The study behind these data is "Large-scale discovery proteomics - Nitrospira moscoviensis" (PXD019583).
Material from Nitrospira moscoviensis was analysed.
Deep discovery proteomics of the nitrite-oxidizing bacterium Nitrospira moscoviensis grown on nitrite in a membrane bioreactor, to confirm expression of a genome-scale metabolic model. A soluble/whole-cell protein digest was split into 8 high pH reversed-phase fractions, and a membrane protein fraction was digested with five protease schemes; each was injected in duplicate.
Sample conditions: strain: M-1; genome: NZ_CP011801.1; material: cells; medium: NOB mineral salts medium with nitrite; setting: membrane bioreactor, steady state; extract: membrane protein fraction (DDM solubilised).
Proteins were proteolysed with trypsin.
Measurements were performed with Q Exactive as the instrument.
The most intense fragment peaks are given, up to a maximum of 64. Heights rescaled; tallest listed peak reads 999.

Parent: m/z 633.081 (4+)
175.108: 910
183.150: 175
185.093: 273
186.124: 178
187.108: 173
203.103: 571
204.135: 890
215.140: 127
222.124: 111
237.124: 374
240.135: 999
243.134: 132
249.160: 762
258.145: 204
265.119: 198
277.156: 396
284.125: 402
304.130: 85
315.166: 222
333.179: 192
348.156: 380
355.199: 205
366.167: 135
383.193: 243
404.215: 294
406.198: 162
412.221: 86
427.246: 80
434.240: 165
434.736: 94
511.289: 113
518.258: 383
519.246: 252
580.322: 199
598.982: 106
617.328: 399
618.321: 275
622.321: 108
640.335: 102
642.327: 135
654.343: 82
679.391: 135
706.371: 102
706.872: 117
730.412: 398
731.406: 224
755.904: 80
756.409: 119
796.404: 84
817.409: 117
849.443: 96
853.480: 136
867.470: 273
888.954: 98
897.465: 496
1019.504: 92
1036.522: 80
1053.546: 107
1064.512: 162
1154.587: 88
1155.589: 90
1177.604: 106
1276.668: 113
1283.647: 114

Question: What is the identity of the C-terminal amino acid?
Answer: Lysine (K).

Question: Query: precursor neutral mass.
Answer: The expression (m/z − 1.00728) × 4 evaluates to 2528.295 Da.

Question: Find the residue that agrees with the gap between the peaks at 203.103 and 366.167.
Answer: Spacing 163.064 -> tyrosine (Y), residue mass 163.063.

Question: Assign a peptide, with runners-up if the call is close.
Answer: TTYLEKPADVKETWHLVNAEGK
Posterior probability: 0.99
Could also be: none

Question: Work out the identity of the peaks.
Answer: EK-H2O internal 240.14; a2 175.11; y2 204.14; YL-CO internal 249.16; b2 203.10; y16 2+ 897.47; PAD internal 284.13; y6 617.33; y7 730.41; YL internal 277.16; y5 518.26; b3-H2O 348.16; TY-CO internal 237.12; y4 404.22; y8 867.47; b2-H2O 185.09; PADV internal 383.19; y3-H2O 315.17; EKP internal 355.20; EK internal 258.15; TY internal 265.12; y3 333.18; y2-H2O 186.12; y2-NH3 187.11; y8 2+ 434.24; YLE internal 406.20; b3 366.17; y11 2+ 642.33; LE internal 243.13; LE-CO internal 215.14; y13 2+ 13C 756.41; y12 2+ 13C 706.87; y11 1283.65; PADVK internal 511.29; y9 1053.55; PADVKE internal 640.34; y12 2+ 706.37; y16-NH3 2+ 888.95; b9 1019.50; y20-NH3 2+ 1155.59; y10 1154.59; KPAD internal 412.22; y9-NH3 1036.52; y13 2+ 755.90

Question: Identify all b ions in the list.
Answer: b2, b3 and b9.

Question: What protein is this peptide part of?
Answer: Large ribosomal subunit protein uL13 (rplM, A0A0K2GC42), residues 2 to 23.